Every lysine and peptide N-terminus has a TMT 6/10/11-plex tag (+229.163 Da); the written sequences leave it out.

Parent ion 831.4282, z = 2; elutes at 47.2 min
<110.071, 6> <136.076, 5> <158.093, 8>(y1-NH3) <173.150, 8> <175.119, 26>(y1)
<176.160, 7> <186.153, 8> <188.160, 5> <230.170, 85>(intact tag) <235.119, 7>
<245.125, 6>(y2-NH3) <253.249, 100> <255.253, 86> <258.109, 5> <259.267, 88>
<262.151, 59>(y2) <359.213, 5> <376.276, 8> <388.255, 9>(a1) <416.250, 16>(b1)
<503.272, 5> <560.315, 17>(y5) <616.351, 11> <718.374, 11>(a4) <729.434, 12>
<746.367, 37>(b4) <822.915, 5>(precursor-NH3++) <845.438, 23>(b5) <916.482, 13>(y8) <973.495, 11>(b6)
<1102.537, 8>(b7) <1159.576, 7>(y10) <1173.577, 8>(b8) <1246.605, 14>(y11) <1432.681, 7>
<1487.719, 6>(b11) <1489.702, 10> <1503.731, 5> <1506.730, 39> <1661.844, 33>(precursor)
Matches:
- WSNEVQEAVQSR [0.99]
Modified residues: only the fixed ones; Elemental formula: C68[13C]4H113N20[15N]O24; Monoisotopic mass: 1660.8372 Da; Mass error: +2.8 ppm; Intensity explained: 49%; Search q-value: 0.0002; Measured neutral mass: 1660.842 Da

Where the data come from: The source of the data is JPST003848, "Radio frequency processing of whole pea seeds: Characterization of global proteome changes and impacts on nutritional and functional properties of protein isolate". Organism of origin: Lathyrus oleraceus subsp. oleraceus. The sample: material: seed protein isolate. Enzyme used for proteolysis: trypsin. Source instrument: Q Exactive.